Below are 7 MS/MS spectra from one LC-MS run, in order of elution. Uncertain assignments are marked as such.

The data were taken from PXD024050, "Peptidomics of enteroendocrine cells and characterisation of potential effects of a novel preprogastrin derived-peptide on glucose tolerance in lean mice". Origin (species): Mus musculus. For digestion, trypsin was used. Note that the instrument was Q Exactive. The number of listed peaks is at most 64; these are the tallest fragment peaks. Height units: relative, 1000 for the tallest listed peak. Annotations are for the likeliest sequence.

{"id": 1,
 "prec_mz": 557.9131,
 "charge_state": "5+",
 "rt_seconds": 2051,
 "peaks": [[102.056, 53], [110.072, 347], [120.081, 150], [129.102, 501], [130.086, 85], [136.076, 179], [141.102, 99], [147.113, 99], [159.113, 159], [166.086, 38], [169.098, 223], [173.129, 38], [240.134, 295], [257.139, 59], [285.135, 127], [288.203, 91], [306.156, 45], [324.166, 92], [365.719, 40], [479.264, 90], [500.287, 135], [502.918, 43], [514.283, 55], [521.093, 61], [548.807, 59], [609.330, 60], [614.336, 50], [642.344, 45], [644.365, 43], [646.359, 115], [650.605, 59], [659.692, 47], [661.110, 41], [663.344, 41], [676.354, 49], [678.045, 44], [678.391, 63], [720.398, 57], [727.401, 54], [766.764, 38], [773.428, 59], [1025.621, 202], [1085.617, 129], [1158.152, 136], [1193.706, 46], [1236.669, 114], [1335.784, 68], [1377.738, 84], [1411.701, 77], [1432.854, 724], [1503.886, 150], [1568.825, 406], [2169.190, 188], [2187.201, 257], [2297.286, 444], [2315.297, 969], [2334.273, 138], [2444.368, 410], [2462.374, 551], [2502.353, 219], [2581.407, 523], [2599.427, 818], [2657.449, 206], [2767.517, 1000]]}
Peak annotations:
| m/z | ion |
|---|---|
| 102.056 | imm. E |
| 110.072 | imm. H |
| 120.081 | imm. F |
| 129.102 | y1-H2O |
| 130.086 | y1-NH3 |
| 147.113 | y1 |
| 159.113 | a2 |
| 169.098 | b2-H2O |
| 257.139 | int(HF-CO) |
| 285.135 | int(HF) |
| 306.156 | b3-H2O |
| 324.166 | b3 |
| 678.391 | y19+++ |
| 1158.152 | y22++ |
| 1335.784 | y12 |
| 2297.286 | y22-H2O |
| 2315.297 | y22 |
| 2444.368 | y23-H2O |
| 2462.374 | y23 |
| 2502.353 | b24 |
| 2581.407 | y24-H2O |
| 2599.427 | y24 |
Peptide: SVHFPGQAVGTRRGSPLLIGVRSEHK 0.90
Molecular formula: C122H201N41O34
Share of listed intensity explained: 52%
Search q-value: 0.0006
Protein: Glutamine--fructose-6-phosphate aminotransferase [isomerizing] 1 (Gfpt1, P47856)
Taxon: Mus musculus
Precursor neutral mass: 2784.529 Da
Order not fixed by the main ion series: S1-V2, P5-Q7, A8-G14, S15-E24

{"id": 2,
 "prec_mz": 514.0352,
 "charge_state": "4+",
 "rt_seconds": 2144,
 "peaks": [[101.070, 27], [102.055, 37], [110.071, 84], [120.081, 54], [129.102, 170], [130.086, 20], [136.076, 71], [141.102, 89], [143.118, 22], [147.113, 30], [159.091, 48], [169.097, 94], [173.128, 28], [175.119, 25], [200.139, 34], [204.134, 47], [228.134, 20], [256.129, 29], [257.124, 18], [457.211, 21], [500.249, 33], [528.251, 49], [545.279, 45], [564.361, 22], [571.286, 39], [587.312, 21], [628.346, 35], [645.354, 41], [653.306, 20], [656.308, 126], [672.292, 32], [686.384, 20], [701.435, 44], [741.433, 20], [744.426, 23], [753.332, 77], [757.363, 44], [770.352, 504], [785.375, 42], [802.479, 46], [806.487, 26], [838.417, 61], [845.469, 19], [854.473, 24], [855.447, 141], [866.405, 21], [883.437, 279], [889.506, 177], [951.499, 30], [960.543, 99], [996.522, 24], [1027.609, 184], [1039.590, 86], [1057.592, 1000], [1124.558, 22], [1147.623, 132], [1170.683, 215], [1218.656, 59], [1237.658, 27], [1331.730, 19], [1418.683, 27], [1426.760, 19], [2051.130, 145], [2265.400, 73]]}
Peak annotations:
| m/z | ion |
|---|---|
| 101.070 | imm. Q |
| 129.102 | y1-H2O |
| 130.086 | y1-NH3 |
| 141.102 | int(PA-CO) |
| 147.113 | y1 |
| 169.097 | int(PA) |
| 200.139 | int(AK) |
| 204.134 | y2 |
| 228.134 | int(NI) |
| 256.129 | int(PAS) |
| 457.211 | b5 |
| 528.251 | b6 |
| 656.308 | b7 |
| 701.435 | y8 |
| 753.332 | b8-NH3 |
| 770.352 | b8 |
| 802.479 | y9 |
| 854.473 | y19-NH3++ |
| 855.447 | a9 |
| 866.405 | b9-NH3 |
| 883.437 | b9 |
| 889.506 | y10 |
| 960.543 | y11 |
| 996.522 | b10 |
| 1039.590 | y12-H2O |
| 1057.592 | y12 |
| 1170.683 | y13 |
Peptide: DGRGAAQNIIPASTGAAKAVGK 0.99
Molecular formula: C86H149N29O29
Share of listed intensity explained: 68%
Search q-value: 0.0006
Precursor neutral mass: 2052.112 Da
Order not fixed by the main ion series: D1-A5, G15-V20

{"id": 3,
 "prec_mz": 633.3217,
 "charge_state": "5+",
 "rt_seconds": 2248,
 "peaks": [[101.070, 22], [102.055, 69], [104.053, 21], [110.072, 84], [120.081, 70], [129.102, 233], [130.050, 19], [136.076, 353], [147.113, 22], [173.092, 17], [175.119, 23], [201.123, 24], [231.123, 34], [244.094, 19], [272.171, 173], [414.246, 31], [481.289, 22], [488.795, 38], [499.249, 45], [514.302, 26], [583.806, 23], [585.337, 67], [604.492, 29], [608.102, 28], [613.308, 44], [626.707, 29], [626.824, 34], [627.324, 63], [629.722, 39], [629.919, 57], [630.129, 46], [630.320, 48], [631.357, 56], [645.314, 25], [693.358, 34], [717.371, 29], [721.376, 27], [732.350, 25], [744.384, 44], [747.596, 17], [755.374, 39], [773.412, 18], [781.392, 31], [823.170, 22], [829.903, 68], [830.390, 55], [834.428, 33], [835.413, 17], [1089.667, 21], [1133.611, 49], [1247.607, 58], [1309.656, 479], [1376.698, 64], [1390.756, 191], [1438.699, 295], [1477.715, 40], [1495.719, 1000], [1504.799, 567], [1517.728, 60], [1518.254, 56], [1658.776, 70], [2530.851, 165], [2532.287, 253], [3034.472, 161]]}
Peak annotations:
| m/z | ion |
|---|---|
| 102.055 | imm. E |
| 110.072 | imm. H |
| 136.076 | imm. Y |
| 175.119 | y1 |
| 244.094 | int(EN) |
| 272.171 | y2 |
| 488.795 | b8++ |
| 499.249 | y14+++ |
| 514.302 | y4 |
| 585.337 | y5 |
| 626.824 | y11++ |
| 629.722 | prec-H2O^5 |
| 629.919 | prec-NH3^5 |
| 631.357 | b11++ |
| 744.384 | b13-NH3++ |
| 829.903 | y15++ |
| 834.428 | b14++ |
| 1089.667 | b9 |
| 1309.656 | y12 |
| 1390.756 | b12 |
| 1438.699 | y13 |
| 1477.715 | y14-H2O |
| 1495.719 | y14 |
| 1504.799 | b13 |
| 1517.728 | y27++ |
| 1658.776 | y15 |
| 3034.472 | y27 |
Peptide: KHGIRWVVIGDENYGEGSSREHAALEPR 0.99
Molecular formula: C137H212N44O43
Share of listed intensity explained: 69%
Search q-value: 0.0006
Protein: Aconitate hydratase, mitochondrial (Aco2, Q99KI0)
Taxon: Mus musculus
Precursor neutral mass: 3161.572 Da
Order not fixed by the main ion series: H2-V8, G10-D11, S18-A23, L25-E26

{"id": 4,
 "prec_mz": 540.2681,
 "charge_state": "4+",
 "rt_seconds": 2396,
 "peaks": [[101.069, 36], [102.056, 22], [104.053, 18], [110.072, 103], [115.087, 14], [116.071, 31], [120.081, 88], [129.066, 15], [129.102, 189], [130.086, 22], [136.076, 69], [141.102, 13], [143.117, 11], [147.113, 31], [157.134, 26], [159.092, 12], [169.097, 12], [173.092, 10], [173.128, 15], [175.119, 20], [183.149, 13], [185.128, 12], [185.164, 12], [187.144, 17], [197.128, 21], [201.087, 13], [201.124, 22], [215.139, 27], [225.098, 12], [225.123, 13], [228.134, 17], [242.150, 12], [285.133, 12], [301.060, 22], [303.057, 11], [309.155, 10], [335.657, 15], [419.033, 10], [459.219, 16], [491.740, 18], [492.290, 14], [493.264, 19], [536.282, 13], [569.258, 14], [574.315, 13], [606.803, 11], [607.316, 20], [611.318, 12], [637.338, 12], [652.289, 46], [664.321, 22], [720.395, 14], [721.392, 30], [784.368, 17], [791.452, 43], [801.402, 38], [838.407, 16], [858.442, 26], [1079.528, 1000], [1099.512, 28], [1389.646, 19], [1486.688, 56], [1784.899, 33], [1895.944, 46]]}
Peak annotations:
| m/z | ion |
|---|---|
| 104.053 | imm. M |
| 120.081 | imm. F |
| 129.102 | y1-H2O |
| 130.086 | y1-NH3 |
| 147.113 | y1 |
| 157.134 | int(LA-CO) |
| 185.128 | int(LA) |
| 1079.528 | b10 |
Peptide: NVVSQFVSSMSASADVLAMSK 0.60
Precursor neutral mass: 2157.043 Da

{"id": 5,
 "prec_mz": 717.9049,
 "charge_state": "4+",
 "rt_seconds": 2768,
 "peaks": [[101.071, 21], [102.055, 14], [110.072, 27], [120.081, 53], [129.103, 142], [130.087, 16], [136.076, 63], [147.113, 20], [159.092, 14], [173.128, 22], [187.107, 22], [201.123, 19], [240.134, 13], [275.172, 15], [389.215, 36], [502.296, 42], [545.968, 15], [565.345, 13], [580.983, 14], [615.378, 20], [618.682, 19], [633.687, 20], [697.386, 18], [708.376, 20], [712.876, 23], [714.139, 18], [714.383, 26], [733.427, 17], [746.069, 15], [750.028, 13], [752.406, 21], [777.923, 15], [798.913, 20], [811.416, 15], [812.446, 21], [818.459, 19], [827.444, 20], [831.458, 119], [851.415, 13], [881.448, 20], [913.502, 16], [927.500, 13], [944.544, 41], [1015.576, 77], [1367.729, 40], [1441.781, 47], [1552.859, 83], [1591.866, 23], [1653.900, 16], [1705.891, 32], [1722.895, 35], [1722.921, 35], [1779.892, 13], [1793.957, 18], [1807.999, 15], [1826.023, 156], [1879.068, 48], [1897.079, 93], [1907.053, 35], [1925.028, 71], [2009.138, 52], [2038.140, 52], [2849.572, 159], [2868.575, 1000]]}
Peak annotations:
| m/z | ion |
|---|---|
| 101.071 | imm. Q |
| 102.055 | imm. E |
| 129.103 | y1-H2O |
| 130.087 | y1-NH3 |
| 147.113 | y1 |
| 275.172 | y2 |
| 389.215 | y3 |
| 502.296 | y4 |
| 580.983 | b16+++ |
| 615.378 | y5 |
| 618.682 | b17+++ |
| 697.386 | b6 |
| 712.876 | b13++ |
| 818.459 | b15-H2O++ |
| 827.444 | b15++ |
| 831.458 | y7 |
| 927.500 | b17++ |
| 944.544 | y8 |
| 1015.576 | y9 |
| 1367.729 | b12 |
| 1552.859 | b14 |
| 1653.900 | b15 |
| 1722.921 | b16-H2O |
| 1907.053 | b18-H2O |
| 1925.028 | b18 |
| 2038.140 | b19 |
| 2868.575 | prec |
Peptide: GQRELIIGDRQTGKTSIAIDTIINQK 0.99
Molecular formula: C122H214N38O41
Share of listed intensity explained: 62%
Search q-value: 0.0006
Protein: ATP synthase F(1) complex subunit alpha, mitochondrial (Atp5f1a, Q03265)
Taxon: Mus musculus
Precursor neutral mass: 2867.590 Da
Order not fixed by the main ion series: G1-I6, I7-T12, D20-T21

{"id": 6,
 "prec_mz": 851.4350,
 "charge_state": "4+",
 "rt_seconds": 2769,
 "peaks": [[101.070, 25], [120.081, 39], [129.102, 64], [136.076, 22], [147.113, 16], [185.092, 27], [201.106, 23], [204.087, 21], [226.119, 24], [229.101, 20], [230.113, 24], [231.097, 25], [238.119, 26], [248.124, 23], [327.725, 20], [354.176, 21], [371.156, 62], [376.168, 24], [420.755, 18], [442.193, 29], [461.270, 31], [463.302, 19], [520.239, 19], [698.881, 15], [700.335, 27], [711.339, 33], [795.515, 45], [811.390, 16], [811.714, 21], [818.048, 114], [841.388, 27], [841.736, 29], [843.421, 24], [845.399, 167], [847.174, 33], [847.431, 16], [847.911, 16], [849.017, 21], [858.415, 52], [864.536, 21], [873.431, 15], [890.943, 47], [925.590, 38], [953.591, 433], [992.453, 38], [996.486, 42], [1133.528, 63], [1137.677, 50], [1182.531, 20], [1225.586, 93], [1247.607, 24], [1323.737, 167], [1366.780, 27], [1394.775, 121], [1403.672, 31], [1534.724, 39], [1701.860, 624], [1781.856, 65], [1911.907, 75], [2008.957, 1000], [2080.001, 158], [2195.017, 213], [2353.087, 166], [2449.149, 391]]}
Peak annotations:
| m/z | ion |
|---|---|
| 120.081 | imm. F |
| 129.102 | y1-H2O |
| 136.076 | imm. Y |
| 147.113 | y1 |
| 185.092 | int(PS) |
| 201.106 | int(PM-CO) |
| 229.101 | int(PM) |
| 371.156 | int(PSAD) |
| 376.168 | int(PMF) |
| 442.193 | int(PSADA) |
| 461.270 | y4 |
| 795.515 | b8 |
| 847.174 | prec-NH3++++ |
| 847.431 | prec-NH3++++ isotope |
| 864.536 | b9-H2O |
| 890.943 | y15++ |
| 925.590 | a10 |
| 953.591 | b10 |
| 996.486 | y8 |
| 1133.528 | y20++ |
| 1137.677 | b12 |
| 1225.586 | y22++ |
| 1247.607 | y10 |
| 1323.737 | b14 |
| 1366.780 | a15 |
| 1394.775 | b15 |
| 1403.672 | y12 |
| 1534.724 | y13 |
| 1701.860 | prec++ |
| 1911.907 | y16 |
| 2008.957 | y17 |
| 2080.001 | y18 |
| 2195.017 | y19 |
| 2353.087 | y21 |
Peptide: GGAKRVIISAPSADAPMFVMGVNHEKYDNSLK 0.90
Molecular formula: C149H240N42O45S2
Share of listed intensity explained: 74%
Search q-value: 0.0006
Precursor neutral mass: 3401.711 Da
Order not fixed by the main ion series: G1-I8, S9-A10, F18-V19, G21-V22, N23-H24, E25-D28, N29-L31

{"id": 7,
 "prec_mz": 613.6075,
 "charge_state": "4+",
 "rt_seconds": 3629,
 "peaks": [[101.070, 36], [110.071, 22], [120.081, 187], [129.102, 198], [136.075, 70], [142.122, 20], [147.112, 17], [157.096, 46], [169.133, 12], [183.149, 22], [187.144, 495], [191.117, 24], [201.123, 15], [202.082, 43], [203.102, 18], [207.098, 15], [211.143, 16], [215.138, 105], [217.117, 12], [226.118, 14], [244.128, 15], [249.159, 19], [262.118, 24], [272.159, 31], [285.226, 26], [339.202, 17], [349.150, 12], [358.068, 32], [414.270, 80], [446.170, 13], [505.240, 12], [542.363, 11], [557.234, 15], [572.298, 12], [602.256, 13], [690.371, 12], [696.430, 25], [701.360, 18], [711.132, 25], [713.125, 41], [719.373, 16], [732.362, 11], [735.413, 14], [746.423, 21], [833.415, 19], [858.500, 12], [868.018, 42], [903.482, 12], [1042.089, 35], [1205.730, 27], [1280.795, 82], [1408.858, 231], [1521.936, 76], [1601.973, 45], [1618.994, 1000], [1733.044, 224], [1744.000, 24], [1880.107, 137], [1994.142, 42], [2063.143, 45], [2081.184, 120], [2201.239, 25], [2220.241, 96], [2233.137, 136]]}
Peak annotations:
| m/z | ion |
|---|---|
| 101.070 | imm. Q |
| 120.081 | imm. F |
| 129.102 | y1-H2O |
| 147.112 | y1 |
| 157.096 | int(GV) |
| 183.149 | int(PL-CO) |
| 187.144 | a2 |
| 202.082 | int(SN) |
| 211.143 | int(PL) |
| 215.138 | b2 |
| 226.118 | int(GVS-H2O) |
| 244.128 | int(GVS) |
| 262.118 | int(NF) |
| 272.159 | b3 |
| 339.202 | int(PLQ) |
| 349.150 | int(SNF) |
| 414.270 | y4 |
| 542.363 | y5 |
| 572.298 | b6 |
| 696.430 | y12-NH3++ |
| 701.360 | b7-H2O |
| 719.373 | b7 |
| 746.423 | y20+++ |
| 833.415 | b8 |
| 858.500 | y15-NH3++ |
| 1280.795 | y11 |
| 1408.858 | y12 |
| 1521.936 | y13 |
| 1601.973 | y14-NH3 |
| 1618.994 | y14 |
| 1733.044 | y15 |
| 1880.107 | y16 |
| 1994.142 | y17 |
| 2063.143 | y18-H2O |
| 2081.184 | y18 |
| 2220.241 | y20-NH3 |
Peptide: TIGVSNFNPLQIERILNKPGLK 0.99
Molecular formula: C111H187N31O31
Share of listed intensity explained: 83%
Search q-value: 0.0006
Protein: Aldo-keto reductase family 1 member B1 (Akr1b1, P45376)
Taxon: Mus musculus
Precursor neutral mass: 2450.401 Da
Order not fixed by the main ion series: T1-I2, I12-N17, P19-L21